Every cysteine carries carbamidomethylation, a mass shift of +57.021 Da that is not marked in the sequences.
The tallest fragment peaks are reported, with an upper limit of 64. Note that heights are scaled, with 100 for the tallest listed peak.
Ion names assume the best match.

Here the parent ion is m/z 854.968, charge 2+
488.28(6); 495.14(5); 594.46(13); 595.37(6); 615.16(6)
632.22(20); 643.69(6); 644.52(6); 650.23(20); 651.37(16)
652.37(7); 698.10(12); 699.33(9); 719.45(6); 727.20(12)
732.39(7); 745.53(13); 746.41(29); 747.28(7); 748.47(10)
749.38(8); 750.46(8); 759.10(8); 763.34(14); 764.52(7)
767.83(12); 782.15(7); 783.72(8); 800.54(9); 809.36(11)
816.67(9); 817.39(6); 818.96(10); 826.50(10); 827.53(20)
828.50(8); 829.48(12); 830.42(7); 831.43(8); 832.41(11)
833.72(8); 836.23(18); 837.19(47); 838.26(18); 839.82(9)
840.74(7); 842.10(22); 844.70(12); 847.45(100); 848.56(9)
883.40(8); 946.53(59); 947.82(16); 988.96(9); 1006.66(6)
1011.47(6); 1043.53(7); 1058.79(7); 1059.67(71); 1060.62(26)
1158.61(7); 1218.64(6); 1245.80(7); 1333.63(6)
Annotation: 594.46 y5, 750.46 y7 +VG, 847.45 y8 +P, 946.53 y9 +V, 1059.67 y10 +L, 1158.61 y11 +V, 1245.80 y12 +S, 748.47 y14++ +YS, 650.23 b6, 763.34 b7 +L, 732.39 y7-H2O, 632.22 b6-H2O, 745.53 b7-H2O, 746.41 b7-NH3, 595.37 y5 isotope, 747.28 b7-NH3 isotope, 764.52 b7 isotope, 848.56 y8 isotope, 1060.62 y10 isotope
Plausible peptides:
1. NVYSSVLVPVGYNLGK 99%
Chemical formula: C79H125N19O23 | Intensity explained: 48% | Observed mass: 1707.921 Da | Order not shown by the fragments: N1-V2, Y3-S4, V10-G11, Y12-K16

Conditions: Species: Ceratopteris richardii. Conditions of this sample: run type: fraction series; material: frond extract; extract: native extract, size exclusion chromatography. Digestion protease: trypsin. What were the spectra measured on? Orbitrap Fusion. MS2 resolution: low (0.5 m/z tolerance).